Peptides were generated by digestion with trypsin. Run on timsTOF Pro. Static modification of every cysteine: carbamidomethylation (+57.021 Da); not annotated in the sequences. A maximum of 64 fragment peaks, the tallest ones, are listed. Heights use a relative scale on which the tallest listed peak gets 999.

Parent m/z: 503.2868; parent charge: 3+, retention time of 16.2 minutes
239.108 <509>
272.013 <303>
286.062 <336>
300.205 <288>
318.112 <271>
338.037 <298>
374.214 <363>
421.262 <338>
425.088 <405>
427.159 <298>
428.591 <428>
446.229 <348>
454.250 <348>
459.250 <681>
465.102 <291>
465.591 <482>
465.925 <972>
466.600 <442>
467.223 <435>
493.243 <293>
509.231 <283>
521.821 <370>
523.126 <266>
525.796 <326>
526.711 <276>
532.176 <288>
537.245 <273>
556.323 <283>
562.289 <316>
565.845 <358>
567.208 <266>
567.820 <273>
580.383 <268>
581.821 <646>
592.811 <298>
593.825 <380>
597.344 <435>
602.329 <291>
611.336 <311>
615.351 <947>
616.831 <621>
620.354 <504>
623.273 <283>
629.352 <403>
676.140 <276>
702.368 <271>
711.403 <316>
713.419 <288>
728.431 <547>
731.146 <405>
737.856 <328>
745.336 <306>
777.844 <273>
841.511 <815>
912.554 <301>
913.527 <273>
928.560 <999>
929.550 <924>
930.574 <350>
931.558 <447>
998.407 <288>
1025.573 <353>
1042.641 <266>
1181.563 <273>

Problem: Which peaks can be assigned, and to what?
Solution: y4 = 459.250 | y5 +R = 615.351 | y6 +L = 728.431 | y7 +L = 841.511 | y7^2+ = 421.262 | y8 +S = 928.560 | y11^2+ +ESL = 629.352 | y12^3+ +H = 465.591 | b4 = 467.223 | y5-H2O = 597.344 | y6-NH3 = 711.403 | y10-NH3^2+ = 556.323 | y11-H2O^2+ = 620.354 | b5-H2O = 562.289

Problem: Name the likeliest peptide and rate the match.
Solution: IHESLSLLRPQSK
Certainty: 99%